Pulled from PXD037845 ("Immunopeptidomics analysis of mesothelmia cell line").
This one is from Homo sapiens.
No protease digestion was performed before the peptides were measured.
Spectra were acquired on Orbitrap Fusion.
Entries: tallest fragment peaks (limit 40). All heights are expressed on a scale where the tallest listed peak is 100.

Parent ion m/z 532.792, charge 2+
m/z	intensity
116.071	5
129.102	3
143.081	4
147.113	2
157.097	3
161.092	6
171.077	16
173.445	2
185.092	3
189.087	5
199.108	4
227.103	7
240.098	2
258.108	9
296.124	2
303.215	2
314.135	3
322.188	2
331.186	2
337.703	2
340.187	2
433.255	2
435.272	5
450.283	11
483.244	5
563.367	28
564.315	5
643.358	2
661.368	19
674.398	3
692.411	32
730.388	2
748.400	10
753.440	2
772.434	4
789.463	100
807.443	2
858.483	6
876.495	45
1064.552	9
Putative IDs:
  STSPEIFRK (confident)
Modifications: none
Formula: C47H77N13O15
Calculated mass: 1063.5662 Da
Matched intensity: 80%
Backbone bonds with an ion: 7 of 8
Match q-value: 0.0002
Protein match: La-related protein 6 (LARP6, Q9BRS8)
Measured neutral mass: 1063.569 Da
Order not fixed by the main ion series: S1-T2
Marked peaks:
* 129.10 = y1-H2O
* 147.11 = y1
* 157.10 = SP-CO internal
* 161.09 = a2
* 171.08 = b2-H2O
* 185.09 = SP internal
* 189.09 = b2
* 199.11 = PE-CO internal
* 227.10 = PE internal
* 258.11 = b3-H2O
* 296.12 = SPE-H2O internal
* 303.22 = y2
* 314.14 = SPE internal
* 337.70 = y5-H2O++
* 340.19 = PEI internal
* 433.26 = y3-NH3
* 450.28 = y3
* 563.37 = y4
* 643.36 = PEIFR internal
* 674.40 = y5-H2O
* 692.41 = y5
* 772.43 = y6-NH3
* 789.46 = y6
* 858.48 = y7-H2O
* 876.50 = y7